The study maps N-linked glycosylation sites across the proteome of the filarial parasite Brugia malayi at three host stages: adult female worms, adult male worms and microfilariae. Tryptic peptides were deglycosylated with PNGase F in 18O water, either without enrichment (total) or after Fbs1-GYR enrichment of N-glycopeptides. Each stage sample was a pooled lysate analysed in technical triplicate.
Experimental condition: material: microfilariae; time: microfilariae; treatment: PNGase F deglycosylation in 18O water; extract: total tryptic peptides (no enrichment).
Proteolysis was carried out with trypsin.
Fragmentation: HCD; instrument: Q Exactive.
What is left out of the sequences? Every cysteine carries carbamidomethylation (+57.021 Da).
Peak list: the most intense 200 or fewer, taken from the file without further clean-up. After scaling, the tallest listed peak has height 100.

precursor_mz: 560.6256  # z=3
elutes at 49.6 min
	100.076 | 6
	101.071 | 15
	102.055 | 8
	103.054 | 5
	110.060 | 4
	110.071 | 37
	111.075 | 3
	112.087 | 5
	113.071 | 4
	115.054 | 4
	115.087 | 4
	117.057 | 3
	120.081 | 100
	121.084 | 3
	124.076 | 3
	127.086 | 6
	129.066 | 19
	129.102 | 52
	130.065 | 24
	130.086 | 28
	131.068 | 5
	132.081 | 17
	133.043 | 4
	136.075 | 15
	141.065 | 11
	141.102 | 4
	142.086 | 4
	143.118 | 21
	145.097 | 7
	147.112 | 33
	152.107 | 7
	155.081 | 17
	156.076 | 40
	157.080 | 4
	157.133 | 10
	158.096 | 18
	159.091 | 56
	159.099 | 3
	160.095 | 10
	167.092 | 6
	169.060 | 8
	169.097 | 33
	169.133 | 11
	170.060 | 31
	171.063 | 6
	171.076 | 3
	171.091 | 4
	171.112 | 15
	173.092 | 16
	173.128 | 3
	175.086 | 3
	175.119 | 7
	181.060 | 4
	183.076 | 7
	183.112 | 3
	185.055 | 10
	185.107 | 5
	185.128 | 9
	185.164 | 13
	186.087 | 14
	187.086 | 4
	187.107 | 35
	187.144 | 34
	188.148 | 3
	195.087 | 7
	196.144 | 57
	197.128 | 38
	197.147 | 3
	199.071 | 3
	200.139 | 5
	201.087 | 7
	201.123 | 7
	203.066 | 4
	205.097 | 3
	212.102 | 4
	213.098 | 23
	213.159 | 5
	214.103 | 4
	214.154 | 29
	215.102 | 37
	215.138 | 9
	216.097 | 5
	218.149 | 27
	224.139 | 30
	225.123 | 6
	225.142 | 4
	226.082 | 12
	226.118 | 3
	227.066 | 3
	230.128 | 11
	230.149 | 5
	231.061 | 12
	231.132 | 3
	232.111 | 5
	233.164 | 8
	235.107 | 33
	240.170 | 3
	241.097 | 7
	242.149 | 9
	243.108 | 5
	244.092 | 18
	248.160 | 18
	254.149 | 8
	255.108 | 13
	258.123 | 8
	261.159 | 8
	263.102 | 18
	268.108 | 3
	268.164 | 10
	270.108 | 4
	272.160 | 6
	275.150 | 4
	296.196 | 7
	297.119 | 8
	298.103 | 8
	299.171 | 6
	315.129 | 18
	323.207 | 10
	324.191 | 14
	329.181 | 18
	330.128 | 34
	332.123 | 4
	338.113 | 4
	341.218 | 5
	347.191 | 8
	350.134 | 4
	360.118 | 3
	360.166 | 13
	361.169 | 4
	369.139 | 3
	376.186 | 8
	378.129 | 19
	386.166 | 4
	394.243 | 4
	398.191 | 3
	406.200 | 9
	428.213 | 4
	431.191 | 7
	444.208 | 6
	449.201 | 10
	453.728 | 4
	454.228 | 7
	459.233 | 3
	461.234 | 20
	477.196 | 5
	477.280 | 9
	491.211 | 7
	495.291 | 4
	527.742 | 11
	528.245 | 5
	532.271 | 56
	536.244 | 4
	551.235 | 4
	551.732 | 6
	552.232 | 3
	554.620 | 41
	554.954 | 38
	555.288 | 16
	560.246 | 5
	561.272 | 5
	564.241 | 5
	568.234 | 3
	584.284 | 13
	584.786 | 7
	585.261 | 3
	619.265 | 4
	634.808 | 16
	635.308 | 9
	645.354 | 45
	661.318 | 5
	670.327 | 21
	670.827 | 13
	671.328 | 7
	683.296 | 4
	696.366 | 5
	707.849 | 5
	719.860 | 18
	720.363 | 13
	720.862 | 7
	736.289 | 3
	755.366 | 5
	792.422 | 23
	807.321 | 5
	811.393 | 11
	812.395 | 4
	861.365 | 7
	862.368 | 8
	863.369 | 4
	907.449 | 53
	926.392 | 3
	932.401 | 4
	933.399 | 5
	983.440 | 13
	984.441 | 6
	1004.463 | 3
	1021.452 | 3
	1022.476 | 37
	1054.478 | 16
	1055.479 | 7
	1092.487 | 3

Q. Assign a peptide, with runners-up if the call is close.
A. {"QLVATLAGDDRYETK": "99%"}

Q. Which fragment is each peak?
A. y1 at 147.112 | y2 at 248.160 | y5 at 696.366 | y6 at 811.393 | y6(2+) at 406.200 | y8 at 983.440 | y9 at 1054.478 | y9(2+) at 527.742 | y10(2+) at 584.284 | y11(2+) at 634.808 | y12(2+) at 670.327 | y13(2+) at 719.860 | b2 at 242.149 | b3 at 341.218 | y1-H2O at 129.102 | y1-NH3 at 130.086 | y2-H2O at 230.149 | y12-H2O(2+) at 661.318 | b2-H2O at 224.139 | b2-NH3 at 225.123 | b3-H2O at 323.207 | b3-NH3 at 324.191 | b4-H2O at 394.243 | b5-H2O at 495.291 | b13-H2O(2+) at 707.849 | a1 at 101.071 | a2 at 214.154 | parent-H2O(3+) at 554.620 | E immonium at 102.055 | R-NH3 immonium at 112.087 | Y immonium at 136.075 | b2-H2O M+1 at 225.142 | y9(2+) M+1 at 528.245 | parent-H2O(3+) M+1 at 554.954 | parent-H2O(3+) M+2 at 555.288 | y10(2+) M+1 at 584.786 | y11(2+) M+1 at 635.308 | y12(2+) M+1 at 670.827 | y12(2+) M+2 at 671.328 | y13(2+) M+1 at 720.363 | y13(2+) M+2 at 720.862 | y6 M+1 at 812.395 | y8 M+1 at 984.441 | y9 M+1 at 1055.479